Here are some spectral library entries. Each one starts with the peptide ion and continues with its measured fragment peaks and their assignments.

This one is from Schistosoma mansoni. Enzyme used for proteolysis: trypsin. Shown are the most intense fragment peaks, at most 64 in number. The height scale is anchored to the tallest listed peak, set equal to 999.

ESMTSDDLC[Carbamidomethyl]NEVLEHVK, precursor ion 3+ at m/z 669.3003
143.081 186
147.113 248 y1
171.076 413
173.128 160
187.144 121
189.087 355 a2
192.102 159
197.129 161
199.071 267 b2-H2O
201.123 219 int DL-CO
203.066 130 int SD
205.101 148 int MT-CO
209.140 172 int HV-CO
215.139 188 int LE-CO
217.082 162 b2
229.118 149 int DL
233.096 175 int MT
237.135 203 int HV
243.134 159 int LE
244.165 218
246.181 154 y2
252.135 229
267.109 136 int EH
270.146 192
312.101 178
318.093 530 int SDD
319.151 123
330.112 331 b3-H2O
366.178 181 int EHV
380.193 172 int LEH
381.225 179
383.240 480 y3
393.485 206
419.140 214 int TSDD
431.157 233 b4-H2O
433.256 142
453.257 315
479.263 162 int VLEH
494.270 113 y4-H2O
512.283 480 y4
524.293 136
578.327 132
622.271 322
625.368 999 y5
676.415 743
693.345 189
721.045 115
724.374 174
724.436 666 y6
730.233 224
793.404 275
853.474 341 y7
891.371 316
967.518 941 y8
1019.546 183
1072.512 115
1110.528 328 y9-NH3
1120.593 373
1127.552 996 y9
1239.584 161
1240.625 342
1257.676 425
1573.806 241
1574.065 320
Conf.: 99%